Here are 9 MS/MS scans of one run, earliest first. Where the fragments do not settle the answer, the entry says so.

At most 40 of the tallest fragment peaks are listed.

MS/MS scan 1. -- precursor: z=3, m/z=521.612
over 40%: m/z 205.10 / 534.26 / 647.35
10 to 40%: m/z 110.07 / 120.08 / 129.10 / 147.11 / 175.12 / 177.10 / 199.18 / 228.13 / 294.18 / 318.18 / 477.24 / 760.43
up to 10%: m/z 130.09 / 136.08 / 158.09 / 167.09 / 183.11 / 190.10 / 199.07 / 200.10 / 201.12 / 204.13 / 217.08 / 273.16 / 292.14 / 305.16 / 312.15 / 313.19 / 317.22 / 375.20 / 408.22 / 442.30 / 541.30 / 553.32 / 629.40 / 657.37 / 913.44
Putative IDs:
* ADH[Carbamidomethyl]FGLAQLHQLR	very low, 15%
* [Carbamidomethyl]-ADHFGLAQLHQLR	very low, 10%
Peak assignments for the leading candidate:
m/z 175.12: y(1)
m/z 553.32: y(4)
m/z 158.09: y(1)-NH3
m/z 110.07: imm H
m/z 120.08: imm F

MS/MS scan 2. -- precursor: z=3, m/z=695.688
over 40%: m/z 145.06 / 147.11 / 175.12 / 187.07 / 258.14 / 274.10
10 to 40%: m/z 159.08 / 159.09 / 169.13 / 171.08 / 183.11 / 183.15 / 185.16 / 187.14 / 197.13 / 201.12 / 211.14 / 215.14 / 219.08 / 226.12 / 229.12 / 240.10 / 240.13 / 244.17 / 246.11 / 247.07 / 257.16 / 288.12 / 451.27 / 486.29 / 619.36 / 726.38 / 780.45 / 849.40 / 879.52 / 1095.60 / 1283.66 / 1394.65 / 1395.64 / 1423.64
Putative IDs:
* ADITGETLGMSEVNGHALIR isolated at M+1	fairly high, 90%
Mods: none
From protein: tRNA modification GTPase MnmE (mnmE, Q8XB41)
Residues: 337-356
Peak assignments:
m/z 175.12: y(1)
m/z 780.45: y(7)
m/z 879.52: y(8)
m/z 1095.60: y(10)
m/z 1283.66: y(12)
m/z 187.07: b(2)
m/z 159.08: a(2)

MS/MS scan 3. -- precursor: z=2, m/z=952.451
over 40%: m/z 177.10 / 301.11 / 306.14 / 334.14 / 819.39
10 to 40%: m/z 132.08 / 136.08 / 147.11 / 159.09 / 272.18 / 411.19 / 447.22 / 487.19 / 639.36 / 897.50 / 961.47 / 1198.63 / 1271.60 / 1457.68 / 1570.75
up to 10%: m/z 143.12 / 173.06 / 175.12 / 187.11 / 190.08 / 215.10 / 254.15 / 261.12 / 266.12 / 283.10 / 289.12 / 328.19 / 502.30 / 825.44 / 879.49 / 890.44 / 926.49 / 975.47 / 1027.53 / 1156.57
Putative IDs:
* [Carbamidomethyl]-FELWDETTWHQQVK	medium, 65%
Peak assignments:
m/z 147.11: y(1)
m/z 502.30: y(4)
m/z 639.36: y(5)
m/z 825.44: y(6)
m/z 926.49: y(7)
m/z 1027.53: y(8)
m/z 1156.57: y(9)
m/z 1271.60: y(10)
m/z 1457.68: y(11)
m/z 1570.75: y(12)
m/z 334.14: b(2)
m/z 447.22: b(3)
m/z 177.10: a(1)
m/z 306.14: a(2)
m/z 266.12: int HQ
m/z 159.09: imm W

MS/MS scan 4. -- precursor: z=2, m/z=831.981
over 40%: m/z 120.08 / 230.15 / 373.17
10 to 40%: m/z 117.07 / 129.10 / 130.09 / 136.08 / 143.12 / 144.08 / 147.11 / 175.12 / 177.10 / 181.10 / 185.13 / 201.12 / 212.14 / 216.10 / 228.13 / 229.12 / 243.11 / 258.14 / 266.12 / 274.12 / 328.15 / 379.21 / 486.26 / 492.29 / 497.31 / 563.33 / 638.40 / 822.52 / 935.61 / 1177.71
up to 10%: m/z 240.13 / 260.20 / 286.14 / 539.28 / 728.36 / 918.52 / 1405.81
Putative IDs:
* [Carbamidomethyl]-SLDINQIALHQLIK	medium, 70%
Peak assignments:
m/z 147.11: y(1)
m/z 260.20: y(2)
m/z 638.40: y(5)
m/z 822.52: y(7)
m/z 935.61: y(8)
m/z 1177.71: y(10)
m/z 1405.81: y(12)
m/z 258.14: b(2)
m/z 373.17: b(3)
m/z 486.26: b(4)
m/z 728.36: b(6)
m/z 129.10: y(1)-H2O
m/z 130.09: y(1)-NH3
m/z 240.13: b(2)-H2O
m/z 117.07: a(1)
m/z 230.15: a(2)
m/z 185.13: int IA
m/z 201.12: int LD-CO
m/z 228.13: int IN
m/z 229.12: int LD
m/z 243.11: int NQ
m/z 266.12: int HQ
m/z 379.21: int LHQ
m/z 492.29: int LHQL

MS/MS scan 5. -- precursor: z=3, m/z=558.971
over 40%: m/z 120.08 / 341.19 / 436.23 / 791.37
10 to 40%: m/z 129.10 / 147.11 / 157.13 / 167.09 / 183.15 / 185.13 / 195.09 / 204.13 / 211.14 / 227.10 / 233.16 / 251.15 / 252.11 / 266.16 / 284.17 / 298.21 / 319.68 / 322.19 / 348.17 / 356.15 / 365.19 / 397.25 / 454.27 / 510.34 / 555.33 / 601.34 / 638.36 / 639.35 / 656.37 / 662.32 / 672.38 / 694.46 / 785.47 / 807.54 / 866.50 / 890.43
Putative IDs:
* [Carbamidomethyl]-HGLAPEEVLAFIHGK	low, 60%
* H[Carbamidomethyl]GLAPEEVLAFIHGK	very low, 30%
From protein: Hexitol phosphatase A (hxpA, P77625)
Residues: 32-46
Peak assignments for the leading candidate:
m/z 147.11: y(1)
m/z 204.13: y(2)
m/z 341.19: y(3)
m/z 454.27: y(4)
m/z 601.34: y(5)
m/z 672.38: y(6)
m/z 785.47: y(7)
m/z 195.09: b(1)
m/z 252.11: b(2)
m/z 365.19: b(3)
m/z 436.23: b(4)
m/z 662.32: b(6)
m/z 791.37: b(7)
m/z 890.43: b(8)
m/z 129.10: y(1)-H2O
m/z 167.09: a(1)
m/z 157.13: int LA-CO
m/z 185.13: int LA
m/z 227.10: int PE
m/z 251.15: int IH
m/z 356.15: int PEE
m/z 120.08: imm F

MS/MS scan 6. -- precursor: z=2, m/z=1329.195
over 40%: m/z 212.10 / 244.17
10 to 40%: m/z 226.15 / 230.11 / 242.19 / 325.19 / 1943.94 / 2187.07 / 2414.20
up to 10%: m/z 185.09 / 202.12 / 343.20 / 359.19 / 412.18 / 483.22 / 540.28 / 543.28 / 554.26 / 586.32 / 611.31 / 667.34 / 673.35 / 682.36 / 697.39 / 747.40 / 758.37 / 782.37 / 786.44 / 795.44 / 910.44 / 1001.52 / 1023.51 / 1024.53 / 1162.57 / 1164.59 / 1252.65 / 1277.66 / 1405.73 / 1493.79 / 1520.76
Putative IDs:
* [Carbamidomethyl]-ATLKPEGQAALDQLYSQLSNLDPK	medium, 70%
Peak assignments:
m/z 244.17: y(2)
m/z 359.19: y(3)
m/z 586.32: y(5)
m/z 673.35: y(6)
m/z 786.44: y(7)
m/z 1001.52: y(9)
m/z 1164.59: y(10)
m/z 1277.66: y(11)
m/z 1405.73: y(12)
m/z 1520.76: y(13)
m/z 2187.07: y(20)
m/z 230.11: b(2)
m/z 343.20: b(3)
m/z 697.39: b(6)
m/z 1024.53: b(10)
m/z 1252.65: b(12)
m/z 1493.79: b(14)
m/z 747.40: b(14)^2
m/z 2414.20: b(22)
m/z 226.15: y(2)-H2O
m/z 212.10: b(2)-H2O
m/z 325.19: b(3)-H2O
m/z 202.12: a(2)
m/z 242.19: int LK
m/z 412.18: int PEGQ
m/z 483.22: int PEGQA
m/z 554.26: int PEGQAA

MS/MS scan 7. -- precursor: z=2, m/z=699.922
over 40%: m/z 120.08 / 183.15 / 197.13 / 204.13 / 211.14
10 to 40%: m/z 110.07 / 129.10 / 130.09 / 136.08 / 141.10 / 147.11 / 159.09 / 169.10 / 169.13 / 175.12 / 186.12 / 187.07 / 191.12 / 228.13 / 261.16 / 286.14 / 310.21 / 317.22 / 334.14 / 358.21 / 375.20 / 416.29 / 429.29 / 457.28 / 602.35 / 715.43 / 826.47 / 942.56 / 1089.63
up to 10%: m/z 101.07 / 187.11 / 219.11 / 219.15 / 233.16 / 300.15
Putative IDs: no confident match

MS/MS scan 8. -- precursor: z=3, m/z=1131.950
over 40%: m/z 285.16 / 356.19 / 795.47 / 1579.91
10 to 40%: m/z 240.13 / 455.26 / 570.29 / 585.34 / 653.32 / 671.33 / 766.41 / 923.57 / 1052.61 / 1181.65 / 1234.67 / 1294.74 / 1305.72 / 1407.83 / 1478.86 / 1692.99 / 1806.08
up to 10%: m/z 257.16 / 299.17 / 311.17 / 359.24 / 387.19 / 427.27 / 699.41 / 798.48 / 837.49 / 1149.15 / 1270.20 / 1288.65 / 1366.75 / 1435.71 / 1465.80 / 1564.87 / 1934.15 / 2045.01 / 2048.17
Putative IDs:
* [Carbamidomethyl]-VQAVDTIAAGDTFNGALITALLEEKPLPEAIR	medium, 75%
Peak assignments:
m/z 359.24: y(3)
m/z 585.34: y(5)
m/z 795.47: y(7)
m/z 923.57: y(8)
m/z 1052.61: y(9)
m/z 1181.65: y(10)
m/z 1294.74: y(11)
m/z 1407.83: y(12)
m/z 1478.86: y(13)
m/z 1579.91: y(14)
m/z 1692.99: y(15)
m/z 1806.08: y(16)
m/z 1934.15: y(18)
m/z 2048.17: y(19)
m/z 1234.67: y(23)^2
m/z 1270.20: y(24)^2
m/z 1305.72: y(25)^2
m/z 285.16: b(2)
m/z 356.19: b(3)
m/z 455.26: b(4)
m/z 570.29: b(5)
m/z 671.33: b(6)
m/z 653.32: b(6)-H2O
m/z 766.41: b(7)-H2O
m/z 257.16: a(2)
m/z 427.27: a(4)
m/z 299.17: int QAV
m/z 387.19: int EEK

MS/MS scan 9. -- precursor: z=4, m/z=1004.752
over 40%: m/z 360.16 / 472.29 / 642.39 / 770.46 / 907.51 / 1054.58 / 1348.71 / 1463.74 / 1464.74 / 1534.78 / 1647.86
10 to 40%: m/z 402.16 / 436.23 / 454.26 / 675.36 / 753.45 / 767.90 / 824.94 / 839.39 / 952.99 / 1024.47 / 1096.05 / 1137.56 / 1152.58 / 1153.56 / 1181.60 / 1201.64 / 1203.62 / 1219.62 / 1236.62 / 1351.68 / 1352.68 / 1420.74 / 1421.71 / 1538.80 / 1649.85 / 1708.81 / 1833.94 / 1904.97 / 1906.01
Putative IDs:
* VEMLSTGDEVLHGQIVDTNAAWLADFFFHQGLPLSR isolated at M+2	medium, 65%
* VEMLSTGDEVLHGQ[Deamidated]IVDTNAAWLADFFFHQGLPLSR isolated at M+1	very low, 20%
From protein: NMN amidohydrolase-like protein YfaY (yfaY, P77808)
Residues: 4-39
Peak assignments for the leading candidate:
m/z 472.29: y(4)
m/z 642.39: y(6)
m/z 770.46: y(7)
m/z 907.51: y(8)
m/z 454.26: y(8)^2
m/z 1054.58: y(9)
m/z 1201.64: y(10)
m/z 1348.71: y(11)
m/z 1463.74: y(12)
m/z 1534.78: y(13)
m/z 767.90: y(13)^2
m/z 1647.86: y(14)
m/z 1833.94: y(15)
m/z 1904.97: y(16)
m/z 952.99: y(16)^2
m/z 1096.05: y(19)^2
m/z 1153.56: y(20)^2
m/z 1420.74: y(25)^2
m/z 360.16: b(3)
m/z 402.16: int DTNA
m/z 436.23: int LHGQ
m/z 1464.74: y(12) iso1

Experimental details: The sample under study is from Escherichia coli. For digestion, trypsin was used. Fragmentation by HCD; spectra measured on Q Exactive.